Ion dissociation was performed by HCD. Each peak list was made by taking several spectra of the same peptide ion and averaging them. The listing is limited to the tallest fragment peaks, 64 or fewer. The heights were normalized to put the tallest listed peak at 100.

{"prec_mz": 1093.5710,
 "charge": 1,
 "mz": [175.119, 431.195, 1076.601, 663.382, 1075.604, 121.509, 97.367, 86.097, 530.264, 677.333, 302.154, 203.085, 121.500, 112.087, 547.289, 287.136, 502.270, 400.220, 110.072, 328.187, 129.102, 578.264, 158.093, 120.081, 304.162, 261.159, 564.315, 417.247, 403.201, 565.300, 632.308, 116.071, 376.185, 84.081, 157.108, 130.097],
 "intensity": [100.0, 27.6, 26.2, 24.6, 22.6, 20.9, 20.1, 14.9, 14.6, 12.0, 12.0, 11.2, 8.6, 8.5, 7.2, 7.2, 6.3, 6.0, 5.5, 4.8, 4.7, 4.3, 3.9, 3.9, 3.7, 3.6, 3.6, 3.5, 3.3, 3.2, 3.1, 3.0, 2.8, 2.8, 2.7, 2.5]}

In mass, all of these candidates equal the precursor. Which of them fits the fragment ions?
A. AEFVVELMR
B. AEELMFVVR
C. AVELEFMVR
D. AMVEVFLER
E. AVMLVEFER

Final answer: D, AMVEVFLER. Match counts for b and y ions: 1 for A, 1 for B, 1 for C, 10 for D and 3 for E.

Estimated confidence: near certain, 99%
Peak labels:
175.119 y(1)
431.195 b(4)
663.382 y(5)
86.097 imm(L/I)
530.264 b(5)
677.333 b(6)
302.154 b(3)
203.085 b(2)
112.087 imm(R-NH3)
547.289 y(4)-NH3
502.270 a(5)
328.187 internal VEV
120.081 imm(F)
304.162 y(2)
261.159 internal FL
564.315 y(4)
417.247 y(3)
403.201 a(4)
376.185 internal EVF
157.108 y(1)-H2O